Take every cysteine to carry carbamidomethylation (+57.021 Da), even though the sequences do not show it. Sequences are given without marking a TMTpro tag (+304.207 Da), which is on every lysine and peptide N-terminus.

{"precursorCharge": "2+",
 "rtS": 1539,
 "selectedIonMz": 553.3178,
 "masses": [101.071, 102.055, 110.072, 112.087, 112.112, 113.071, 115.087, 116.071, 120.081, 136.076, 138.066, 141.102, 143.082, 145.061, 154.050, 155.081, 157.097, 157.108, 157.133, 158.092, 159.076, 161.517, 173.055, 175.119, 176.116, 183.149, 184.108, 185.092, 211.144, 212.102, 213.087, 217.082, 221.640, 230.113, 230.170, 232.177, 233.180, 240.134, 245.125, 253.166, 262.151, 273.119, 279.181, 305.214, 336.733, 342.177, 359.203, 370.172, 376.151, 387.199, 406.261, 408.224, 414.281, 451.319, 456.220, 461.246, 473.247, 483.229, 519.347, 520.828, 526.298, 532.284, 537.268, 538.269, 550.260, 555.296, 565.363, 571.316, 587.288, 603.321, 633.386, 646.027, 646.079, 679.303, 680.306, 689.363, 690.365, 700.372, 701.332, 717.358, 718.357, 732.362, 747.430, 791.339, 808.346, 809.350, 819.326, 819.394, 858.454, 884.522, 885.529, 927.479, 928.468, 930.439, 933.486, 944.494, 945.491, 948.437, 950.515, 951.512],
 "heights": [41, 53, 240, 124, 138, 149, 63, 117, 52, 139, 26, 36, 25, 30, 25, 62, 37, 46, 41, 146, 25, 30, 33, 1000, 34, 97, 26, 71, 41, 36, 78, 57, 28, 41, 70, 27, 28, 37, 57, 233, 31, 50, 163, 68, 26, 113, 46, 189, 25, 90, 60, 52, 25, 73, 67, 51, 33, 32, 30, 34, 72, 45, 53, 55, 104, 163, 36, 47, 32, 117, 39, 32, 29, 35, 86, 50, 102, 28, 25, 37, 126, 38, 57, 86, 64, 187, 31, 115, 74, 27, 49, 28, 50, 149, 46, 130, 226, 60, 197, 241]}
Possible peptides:
- TLNNPSR - 0.99
Elemental formula: C40[13C]7H81N13[15N]2O15
Monoisotopic mass: 1104.6212 Da
Intensity explained: 24%
Bonds covered: 6 of 6
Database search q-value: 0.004
Protein match: Ethylmalonyl-CoA decarboxylase (ECHDC1, Q9NTX5)
Residues: 68-74
Order taken from the database: none
Fragment matches:
- R-NH3 immonium, 112.087
- y1-H2O, 157.108
- y1-NH3, 158.092
- y1, 175.119
- y2-NH3, 245.125
- y2, 262.151
- intact tag, 305.214
- y3-NH3, 342.177
- y3, 359.203
- b1, 406.261
- y4-NH3, 456.220
- y4, 473.247
- b2, 519.347
- y5, 587.288
- b3, 633.386
- y6, 700.372
- b4, 747.430

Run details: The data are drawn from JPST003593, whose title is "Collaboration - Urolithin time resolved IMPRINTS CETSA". The sample analysed here came from Homo sapiens. HEK293 cells treated, heat-challenged (IMPRINTS-CETSA), soluble proteins digested, TMT16-labelled, pooled and fractionated offline; fractions analysed by LC-MS/MS on a Q Exactive. The sample: strain: HEK293; material: cells; fraction: 8. Protein digestion was performed with trypsin. Spectra from Q Exactive, fragmentation method HCD.